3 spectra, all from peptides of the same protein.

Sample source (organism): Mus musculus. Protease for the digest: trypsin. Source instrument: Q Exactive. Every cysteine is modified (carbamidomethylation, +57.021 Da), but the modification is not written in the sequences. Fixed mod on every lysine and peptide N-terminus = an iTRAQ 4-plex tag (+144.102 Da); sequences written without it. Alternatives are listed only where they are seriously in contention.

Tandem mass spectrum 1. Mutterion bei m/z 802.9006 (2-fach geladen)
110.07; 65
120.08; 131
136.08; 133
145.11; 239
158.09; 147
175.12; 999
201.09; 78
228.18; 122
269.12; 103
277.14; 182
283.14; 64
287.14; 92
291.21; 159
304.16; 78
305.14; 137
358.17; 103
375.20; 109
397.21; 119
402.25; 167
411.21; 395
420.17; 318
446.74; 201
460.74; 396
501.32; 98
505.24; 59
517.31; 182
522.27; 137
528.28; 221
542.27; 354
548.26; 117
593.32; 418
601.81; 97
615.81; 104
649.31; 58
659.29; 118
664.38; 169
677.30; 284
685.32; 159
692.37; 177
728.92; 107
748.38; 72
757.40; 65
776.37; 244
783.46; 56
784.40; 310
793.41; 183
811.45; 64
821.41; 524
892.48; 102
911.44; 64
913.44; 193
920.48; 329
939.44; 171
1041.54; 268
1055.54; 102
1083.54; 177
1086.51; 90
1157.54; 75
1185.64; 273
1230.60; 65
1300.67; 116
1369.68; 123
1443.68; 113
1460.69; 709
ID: CDKEVYFAER
Certainty: 0.99
Identified fragments: y(1) 175.12, y(2) 304.16, y(3) 375.20, y(4) 522.27, y(6) 784.40, y(7) 913.44, y(8) 1185.64, y(8)^2 593.32, y(9) 1300.67, b(1) 305.14, b(2) 420.17, b(3) 692.37, b(4) 821.41, b(5) 920.48, b(5)^2 460.74, b(6) 1083.54, b(6)^2 542.27, b(7) 1230.60, b(7)^2 615.81, y(1)-17 158.09, y(2)-17 287.14, y(3)-17 358.17, y(4)-17 505.24, a(1) 277.14, a(3) 664.38, a(4) 793.41, a(5) 892.48, a(6) 1055.54, internal-AE 201.09, internal-KE 402.25, internal-KEV 501.32, immonium F 120.08, immonium Y 136.08, whole tag 145.11

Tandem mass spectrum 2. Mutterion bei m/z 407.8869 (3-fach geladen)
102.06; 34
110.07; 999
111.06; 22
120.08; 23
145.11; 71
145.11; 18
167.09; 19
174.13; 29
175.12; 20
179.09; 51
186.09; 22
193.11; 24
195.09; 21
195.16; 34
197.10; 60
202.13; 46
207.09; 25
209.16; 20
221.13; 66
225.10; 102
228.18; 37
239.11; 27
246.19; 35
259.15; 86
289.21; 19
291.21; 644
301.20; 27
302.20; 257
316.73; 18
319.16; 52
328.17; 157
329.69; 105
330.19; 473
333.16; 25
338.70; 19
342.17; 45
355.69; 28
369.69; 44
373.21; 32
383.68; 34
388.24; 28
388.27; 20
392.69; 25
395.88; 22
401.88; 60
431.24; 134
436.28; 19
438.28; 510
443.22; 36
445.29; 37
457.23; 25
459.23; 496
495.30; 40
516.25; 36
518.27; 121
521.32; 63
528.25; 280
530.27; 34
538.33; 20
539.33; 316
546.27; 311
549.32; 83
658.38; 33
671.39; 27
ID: GGAESHTFK
Certainty: 0.99
Identified fragments: y(1) 291.21, y(2) 438.28, y(3) 539.33, y(4)^2 338.70, b(1) 202.13, b(2) 259.15, b(3) 330.19, b(4) 459.23, b(5) 546.27, b(6)^2 342.17, b(7)^2 392.69, y(3)-18 521.32, y(4)-18 658.38, y(4)-18^2 329.69, y(5)-18^2 373.21, b(5)-18 528.25, b(6)-18^2 333.16, b(7)-18^2 383.68, a(1) 174.13, a(3) 302.20, a(4) 431.24, a(5) 518.27, precursor-18^3 401.88, internal-SH-28 197.10, internal-SH-18 207.09, internal-SH 225.10, internal-HT 239.11, immonium E 102.06, immonium H 110.07, immonium F 120.08, whole tag 145.11

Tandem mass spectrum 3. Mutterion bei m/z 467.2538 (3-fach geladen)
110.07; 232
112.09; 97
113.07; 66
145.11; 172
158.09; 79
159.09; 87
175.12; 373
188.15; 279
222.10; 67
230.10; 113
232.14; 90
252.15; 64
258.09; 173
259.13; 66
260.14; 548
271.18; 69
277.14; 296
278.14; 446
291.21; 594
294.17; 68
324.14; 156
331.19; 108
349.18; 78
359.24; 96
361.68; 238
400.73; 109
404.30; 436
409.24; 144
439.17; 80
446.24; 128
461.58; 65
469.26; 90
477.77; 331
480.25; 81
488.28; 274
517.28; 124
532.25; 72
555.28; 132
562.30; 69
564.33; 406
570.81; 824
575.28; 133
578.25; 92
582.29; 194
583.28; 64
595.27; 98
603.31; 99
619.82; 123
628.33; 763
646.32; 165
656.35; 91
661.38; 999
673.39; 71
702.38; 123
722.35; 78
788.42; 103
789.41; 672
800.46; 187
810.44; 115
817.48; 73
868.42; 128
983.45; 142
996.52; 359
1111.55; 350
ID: DWHRPCLK
Certainty: 0.99
Identified fragments: y(1) 291.21, y(2) 404.30, y(3) 564.33, y(4) 661.38, y(4)^2 331.19, y(5) 817.48, y(5)^2 409.24, y(6)^2 477.77, y(7)^2 570.81, b(1) 260.14, b(3) 583.28, b(7)^2 555.28, y(5)-17 800.46, y(5)-17^2 400.73, y(6)-17^2 469.26, y(7)-17^2 562.30, b(4)-17 722.35, b(4)-17^2 361.68, a(1) 232.14, precursor-17^3 461.58, internal-PC-28 230.10, internal-PC 258.09, internal-HR 294.17, internal-WH 324.14, internal-WHR 480.25, immonium H 110.07, immonium R-17 112.09, immonium W 159.09, whole tag 145.11

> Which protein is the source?
Cysteine-rich protein 1 (Crip1, P63254).

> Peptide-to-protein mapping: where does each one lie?
CDKEVYFAER (7-16), DWHRPCLK (23-30), GGAESHTFK (69-77).

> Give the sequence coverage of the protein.
The covered part amounts to 27 of 77 residues (35%).